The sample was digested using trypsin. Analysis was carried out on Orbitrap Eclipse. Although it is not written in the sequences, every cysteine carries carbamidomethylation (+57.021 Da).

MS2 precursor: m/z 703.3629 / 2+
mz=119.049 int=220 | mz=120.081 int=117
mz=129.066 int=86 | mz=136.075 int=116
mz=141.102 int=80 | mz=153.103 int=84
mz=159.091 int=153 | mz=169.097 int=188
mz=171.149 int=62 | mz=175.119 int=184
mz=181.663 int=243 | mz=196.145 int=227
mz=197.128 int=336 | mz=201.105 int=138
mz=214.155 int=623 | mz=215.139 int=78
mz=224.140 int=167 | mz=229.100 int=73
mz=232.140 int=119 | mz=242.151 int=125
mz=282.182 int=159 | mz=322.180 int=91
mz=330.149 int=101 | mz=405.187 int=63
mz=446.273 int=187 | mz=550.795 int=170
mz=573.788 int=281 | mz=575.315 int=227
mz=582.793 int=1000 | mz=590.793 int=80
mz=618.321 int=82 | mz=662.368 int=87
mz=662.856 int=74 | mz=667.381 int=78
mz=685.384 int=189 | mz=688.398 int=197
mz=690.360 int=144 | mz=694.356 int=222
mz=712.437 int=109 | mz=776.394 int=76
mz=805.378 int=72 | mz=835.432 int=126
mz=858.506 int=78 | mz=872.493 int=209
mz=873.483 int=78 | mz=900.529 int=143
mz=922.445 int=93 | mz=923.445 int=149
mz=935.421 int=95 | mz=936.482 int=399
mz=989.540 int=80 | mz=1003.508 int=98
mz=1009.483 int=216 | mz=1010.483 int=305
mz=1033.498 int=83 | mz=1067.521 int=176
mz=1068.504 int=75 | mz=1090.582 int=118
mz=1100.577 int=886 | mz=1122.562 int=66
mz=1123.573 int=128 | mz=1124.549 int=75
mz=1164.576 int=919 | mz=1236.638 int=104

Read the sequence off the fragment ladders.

The 2+ precursor ion, m/z 703.3629, has neutral mass 1404.711 Da.

y series from the C-terminal end, starting value H2O + H+ (19.018):
y1 175.119: +156.101 = R
y2 232.140: +57.021 = G
y4 446.273: +214.133 = possibly L/I + T
y5 575.315: +129.042 = E
y6 688.398: +113.083 = L/I
y7 835.432: +147.034 = M(+15.99)
y8 936.482: +101.050 = T
y9 1067.521: +131.039 = M
y10 1164.576: +97.055 = P
Between the last y ion and the whole peptide (MH+): 241.14 = possibly L/I + Q

Combined: {241.14}PMTM[Oxidation]LE{214.133}GR. These steps give only the mass of each gap. Any L could be I.

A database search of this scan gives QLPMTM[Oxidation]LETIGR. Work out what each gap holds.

Gap 241.14 -> QL (241.143)
Gap 214.133 -> TI (214.132)
The whole peptide comes to 1404.711 Da, against 1404.711 measured.

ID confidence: near certain, 99%
Ion assignments:
175.119 → y(1)
197.128 → TI-H2O internal
201.105 → PM-CO internal
214.155 → a(2)
215.139 → TI internal
224.140 → b(2)-H2O
229.100 → PM internal
232.140 → y(2)
242.151 → b(2)
322.180 → b(3)-NH3
330.149 → PMT internal
446.273 → y(4)
550.795 → y(10)-CH4SO++
573.788 → y(10)-H2O++
575.315 → y(5)
582.793 → y(10)++
688.398 → y(6)
694.356 → prec-H2O++
835.432 → y(7)
936.482 → y(8)
1067.521 → y(9)
1100.577 → y(10)-CH4SO
1164.576 → y(10)